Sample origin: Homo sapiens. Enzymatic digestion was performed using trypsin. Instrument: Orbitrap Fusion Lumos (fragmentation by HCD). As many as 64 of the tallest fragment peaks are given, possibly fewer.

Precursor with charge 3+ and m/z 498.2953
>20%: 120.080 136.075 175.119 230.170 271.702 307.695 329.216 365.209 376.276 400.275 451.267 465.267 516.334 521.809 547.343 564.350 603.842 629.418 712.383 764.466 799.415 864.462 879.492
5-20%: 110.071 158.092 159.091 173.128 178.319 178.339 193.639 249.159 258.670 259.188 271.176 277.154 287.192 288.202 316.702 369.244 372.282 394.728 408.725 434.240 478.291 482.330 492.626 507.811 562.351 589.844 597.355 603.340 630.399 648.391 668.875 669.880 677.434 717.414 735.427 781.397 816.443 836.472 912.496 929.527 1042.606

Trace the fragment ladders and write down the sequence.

A neutral mass of 1491.864 Da follows from the precursor at m/z 498.2953 with charge 3+.

y fragments, read from the C-terminus, starting with one water and one proton (19.018):
y1 175.119: +156.101 = R
y2 288.202: +113.083 = L/I
y3 451.267: +163.065 = Y
y4 564.350: +113.083 = L/I
y5 677.434: +113.084 = L/I
y6 764.466: +87.032 = S
y7 879.492: +115.026 = D
Last y -> MH+ (whole peptide): 613.38 = a gap, left open

Here is the b series, read from the N-terminus and starting from a proton (1.007):
b(n) 816.443: +815.436 = a gap, left open
b(n) 929.527: +113.084 = L/I
b(n) 1042.606: +113.079 = L/I
How far from the last b ion to MH+ minus water? 432.25 = a gap, left open

Partial sequence: <613.38>DSLLYLR. Any L could be I.

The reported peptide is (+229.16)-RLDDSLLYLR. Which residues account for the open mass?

613.38: (+229.16)-RLD, 613.375 by calculation
The whole peptide comes to 1491.861 Da, against 1491.864 measured.

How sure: 99%
Fragment annotation: 175.119 -> y1, 288.202 -> y2, 451.267 -> y3, 564.350 -> y4, 677.434 -> y5, 764.466 -> y6, 879.492 -> y7, 193.639 -> b1²⁺, 307.695 -> b3²⁺, 365.209 -> b4²⁺, 816.443 -> b5, 408.725 -> b5²⁺, 929.527 -> b6, 465.267 -> b6²⁺, 1042.606 -> b7, 521.809 -> b7²⁺, 603.340 -> b8²⁺, 158.092 -> y1-NH3, 271.176 -> y2-NH3, 434.240 -> y3-NH3, 482.330 -> b2-NH3, 597.355 -> b3-NH3, 712.383 -> b4-NH3, 799.415 -> b5-NH3, 912.496 -> b6-NH3, 249.159 -> internal LY-CO, 277.154 -> internal LY, 136.075 -> Y immonium, 230.170 -> whole tag